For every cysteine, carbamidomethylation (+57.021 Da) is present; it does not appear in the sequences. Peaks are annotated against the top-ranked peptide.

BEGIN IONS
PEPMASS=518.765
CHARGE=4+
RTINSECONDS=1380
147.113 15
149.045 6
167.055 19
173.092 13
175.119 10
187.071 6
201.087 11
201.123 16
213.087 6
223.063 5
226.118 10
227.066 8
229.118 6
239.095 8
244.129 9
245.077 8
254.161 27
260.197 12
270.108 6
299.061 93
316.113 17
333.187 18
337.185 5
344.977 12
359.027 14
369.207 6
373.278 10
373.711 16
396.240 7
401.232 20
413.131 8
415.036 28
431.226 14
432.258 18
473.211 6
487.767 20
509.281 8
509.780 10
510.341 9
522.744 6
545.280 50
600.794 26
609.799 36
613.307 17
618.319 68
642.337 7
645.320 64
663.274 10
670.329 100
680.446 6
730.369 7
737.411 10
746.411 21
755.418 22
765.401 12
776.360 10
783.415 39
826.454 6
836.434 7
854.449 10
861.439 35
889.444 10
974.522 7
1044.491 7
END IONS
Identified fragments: y1 +R at 175.12, y3 +SA at 333.19, y4 +V at 432.26, y6 +GE at 618.32, y7 +K at 746.41, y7^2 at 373.71, y8 +D at 861.44, y8^2 at 431.23, y9 +I at 974.52, y9^2 at 487.77, y10^2 +D at 545.28, y11^2 +E at 609.80, y12^2 +A at 645.32, y14^2 +GL at 730.37, b2 +RP at 254.16, b3 +F at 401.23, b5 +PD at 613.31, b6 +G at 670.33, b7 +L at 783.42, b8 +A at 854.45, y11-18^2 at 600.79, b7-18 at 765.40, b8-18 at 836.43, a6 at 642.34, a7 at 755.42, a8 at 826.45, AE-28 internal at 173.09, GE internal at 187.07, AE internal at 201.09, DI-28 internal at 201.12, PD internal at 213.09, ED-18 internal at 227.07, DI internal at 229.12, DK internal at 244.13, ED internal at 245.08, PDG internal at 270.11, AED internal at 316.11
Possible peptides:
  RPFPDGLAEDIDKGEVSAR (confident)
Elemental formula: C89H142N26O31; Monoisotopic mass: 2071.0334 Da; Intensity explained: 69%; Protein's organism: Homo sapiens; Measured neutral mass: 2071.031 Da; Residues the ladder does not order: R1-P2, P4-D5, G14-E15, S17-A18

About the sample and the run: The sample was obtained from Homo sapiens. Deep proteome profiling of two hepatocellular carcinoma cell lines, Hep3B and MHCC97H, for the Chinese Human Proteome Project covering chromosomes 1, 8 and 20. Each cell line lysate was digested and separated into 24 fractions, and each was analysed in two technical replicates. Recorded for this sample: run type: fraction series; strain: Hep3B; material: cells; health: hepatocellular carcinoma; method: Q Exactive, data-dependent LC-MS/MS; fraction: fraction 24. The method of fragmentation was HCD.